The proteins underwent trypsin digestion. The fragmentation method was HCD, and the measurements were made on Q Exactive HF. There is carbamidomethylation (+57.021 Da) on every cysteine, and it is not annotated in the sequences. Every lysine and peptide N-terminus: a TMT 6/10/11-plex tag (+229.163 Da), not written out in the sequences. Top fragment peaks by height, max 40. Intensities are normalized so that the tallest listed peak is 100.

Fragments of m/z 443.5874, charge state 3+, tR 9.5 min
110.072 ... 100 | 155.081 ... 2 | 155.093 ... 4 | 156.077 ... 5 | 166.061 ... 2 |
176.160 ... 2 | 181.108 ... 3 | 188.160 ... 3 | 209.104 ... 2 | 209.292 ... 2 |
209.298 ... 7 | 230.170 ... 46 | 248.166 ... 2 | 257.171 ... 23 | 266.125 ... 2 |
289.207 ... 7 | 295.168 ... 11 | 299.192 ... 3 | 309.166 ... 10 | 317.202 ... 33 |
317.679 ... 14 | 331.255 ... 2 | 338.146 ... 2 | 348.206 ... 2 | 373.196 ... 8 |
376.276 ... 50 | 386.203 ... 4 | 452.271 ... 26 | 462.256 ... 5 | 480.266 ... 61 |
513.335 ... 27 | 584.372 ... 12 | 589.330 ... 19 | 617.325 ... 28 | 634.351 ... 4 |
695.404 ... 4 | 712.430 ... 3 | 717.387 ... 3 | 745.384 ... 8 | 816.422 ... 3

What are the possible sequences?
1. SYHQAHK (confidence 99%)

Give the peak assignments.
immonium H at 110.072 | int(AH-CO) at 181.108 | int(AH) at 209.104 | tag ion at 230.170 | y(2) 2+ at 257.171 | int(HQ) at 266.125 | a(1) at 289.207 | b(3) 2+ at 309.166 | b(1) at 317.202 | y(4)-NH3 2+ at 348.206 | b(4) 2+ at 373.196 | y(1) at 376.276 | a(2) at 452.271 | b(2)-H2O at 462.256 | b(2) at 480.266 | y(2) at 513.335 | y(3) at 584.372 | a(3) at 589.330 | b(3) at 617.325 | y(4)-NH3 at 695.404 | y(4) at 712.430 | a(4) at 717.387 | b(4) at 745.384 | b(5) at 816.422

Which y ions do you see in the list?
y1, y2, y3 and y4.

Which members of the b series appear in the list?
b1, b2, b3, b4 and b5.

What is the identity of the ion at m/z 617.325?
m/z 617.325 = b(3); the first 3 residues (SYH), charge 1+.